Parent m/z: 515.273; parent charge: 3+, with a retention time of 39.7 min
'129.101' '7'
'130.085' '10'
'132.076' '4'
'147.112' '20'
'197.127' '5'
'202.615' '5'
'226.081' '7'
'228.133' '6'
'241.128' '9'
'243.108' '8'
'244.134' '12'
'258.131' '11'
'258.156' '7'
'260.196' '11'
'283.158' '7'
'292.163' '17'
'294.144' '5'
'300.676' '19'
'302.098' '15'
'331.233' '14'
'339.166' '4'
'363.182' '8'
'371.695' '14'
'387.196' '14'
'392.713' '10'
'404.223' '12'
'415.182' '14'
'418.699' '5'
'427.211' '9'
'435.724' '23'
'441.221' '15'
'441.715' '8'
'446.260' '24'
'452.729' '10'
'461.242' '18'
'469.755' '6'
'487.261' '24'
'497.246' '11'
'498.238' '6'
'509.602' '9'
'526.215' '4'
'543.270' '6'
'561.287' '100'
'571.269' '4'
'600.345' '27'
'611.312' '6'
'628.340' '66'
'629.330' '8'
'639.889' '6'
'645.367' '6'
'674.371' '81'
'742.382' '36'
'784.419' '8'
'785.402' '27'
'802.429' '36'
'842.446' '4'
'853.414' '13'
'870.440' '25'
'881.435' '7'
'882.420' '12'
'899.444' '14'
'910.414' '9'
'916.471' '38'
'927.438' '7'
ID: TREQINQLDDAIK [firm, 99%]
PTMs: none | Theoretical neutral mass: 1542.8002 Da | Intensity explained: 74%
Annotated peaks:
'129.101' '7' = y1-18
'130.085' '10' = y1-17
'132.076' '4' = unassigned
'147.112' '20' = y1
'197.127' '5' = unassigned
'202.615' '5' = unassigned
'226.081' '7' = unassigned
'228.133' '6' = IN internal
'241.128' '9' = b2-17
'243.108' '8' = NQ internal
'244.134' '12' = unassigned
'258.131' '11' = b4^2
'258.156' '7' = b2
'260.196' '11' = y2
'283.158' '7' = unassigned
'292.163' '17' = unassigned
'294.144' '5' = unassigned
'300.676' '19' = unassigned
'302.098' '15' = DDA internal
'331.233' '14' = y3
'339.166' '4' = unassigned
'363.182' '8' = b6-17^2
'371.695' '14' = b6^2
'387.196' '14' = b3
'392.713' '10' = y7-18^2
'404.223' '12' = unassigned
'415.182' '14' = LDDA internal
'418.699' '5' = unassigned
'427.211' '9' = b7-17^2
'435.724' '23' = b7^2
'441.221' '15' = unassigned
'441.715' '8' = unassigned
'446.260' '24' = y4
'452.729' '10' = unassigned
'461.242' '18' = unassigned
'469.755' '6' = unassigned
'487.261' '24' = unassigned
'497.246' '11' = b4-18
'498.238' '6' = unassigned
'509.602' '9' = parent-17^3
'526.215' '4' = unassigned
'543.270' '6' = unassigned
'561.287' '100' = y5
'571.269' '4' = unassigned
'600.345' '27' = a5
'611.312' '6' = b5-17
'628.340' '66' = b5
'629.330' '8' = unassigned
'639.889' '6' = unassigned
'645.367' '6' = unassigned
'674.371' '81' = y6
'742.382' '36' = b6
'784.419' '8' = y7-18
'785.402' '27' = y7-17
'802.429' '36' = y7
'842.446' '4' = a7
'853.414' '13' = b7-17
'870.440' '25' = b7
'881.435' '7' = unassigned
'882.420' '12' = unassigned
'899.444' '14' = y8-17
'910.414' '9' = unassigned
'916.471' '38' = y8
'927.438' '7' = unassigned

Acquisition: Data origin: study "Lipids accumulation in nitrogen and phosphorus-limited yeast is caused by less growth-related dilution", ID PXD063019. The study covers Yarrowia lipolytica and Rhodotorula toruloides. Experimental condition: strain: IFO0880; material: cells; method: label-free data-dependent acquisition, Orbitrap Fusion Lumos. Digestion enzyme: trypsin. Dissociation method: HCD.